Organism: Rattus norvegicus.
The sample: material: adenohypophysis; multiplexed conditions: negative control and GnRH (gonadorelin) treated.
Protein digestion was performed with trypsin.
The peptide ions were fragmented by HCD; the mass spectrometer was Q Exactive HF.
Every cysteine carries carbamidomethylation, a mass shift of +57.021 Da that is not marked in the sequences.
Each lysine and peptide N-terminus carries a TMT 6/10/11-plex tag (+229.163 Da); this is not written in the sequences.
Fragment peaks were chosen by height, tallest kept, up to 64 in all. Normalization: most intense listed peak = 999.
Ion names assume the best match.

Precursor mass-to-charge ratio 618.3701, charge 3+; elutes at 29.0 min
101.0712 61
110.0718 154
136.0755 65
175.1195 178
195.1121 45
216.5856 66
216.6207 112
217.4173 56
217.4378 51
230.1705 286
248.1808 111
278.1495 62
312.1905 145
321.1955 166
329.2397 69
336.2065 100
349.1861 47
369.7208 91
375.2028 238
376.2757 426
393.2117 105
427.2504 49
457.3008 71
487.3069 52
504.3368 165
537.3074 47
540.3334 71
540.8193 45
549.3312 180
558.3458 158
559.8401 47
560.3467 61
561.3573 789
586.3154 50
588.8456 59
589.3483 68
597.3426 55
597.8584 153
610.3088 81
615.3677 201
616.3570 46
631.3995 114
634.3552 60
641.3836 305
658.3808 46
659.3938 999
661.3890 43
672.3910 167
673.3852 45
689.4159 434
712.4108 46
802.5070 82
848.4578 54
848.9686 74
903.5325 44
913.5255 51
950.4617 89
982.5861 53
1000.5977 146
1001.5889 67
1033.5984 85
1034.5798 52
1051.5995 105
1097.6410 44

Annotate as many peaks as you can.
{"376.2757": "y1 +K", "504.3368": "y2 +Q", "561.3573": "y3 +G", "689.4159": "y4 +Q", "802.5070": "y5 +I", "1000.5977": "y7 +PT", "1097.6410": "y8 +P", "549.3312": "y8++", "597.8584": "y9++ +P", "329.2397": "b1 +V", "457.3008": "b2 +Q", "558.3458": "b3 +T", "659.3938": "b4 +T", "1051.5995": "b8", "487.3069": "y2-NH3", "672.3910": "y4-NH3", "982.5861": "y7-H2O", "540.8193": "y8-NH3++", "588.8456": "y9-H2O++", "589.3483": "y9-NH3++", "540.3334": "b3-H2O", "641.3836": "b4-H2O", "1033.5984": "b8-H2O", "1034.5798": "b8-NH3", "631.3995": "a4", "195.1121": "int(PP)", "312.1905": "int(PTI)", "393.2117": "int(TPPP)", "537.3074": "int(PPTIQ)", "634.3552": "int(PPPTIQ)", "101.0712": "imm. Q", "230.1705": "intact tag"}

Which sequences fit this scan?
{"VQTTPPPTIQGQK": 0.99}

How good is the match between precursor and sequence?
By calculation the m/z is 618.3681, which means an error of +3.3 ppm.

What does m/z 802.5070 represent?
Ion: y5. m/z: 802.5070. Corresponds to the last 5 residues (IQGQK), charge 1+.

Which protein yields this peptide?
AP2-associated protein kinase 1 (Aak1, P0C1X8), residues 604 to 616 (shared; other genes: 1).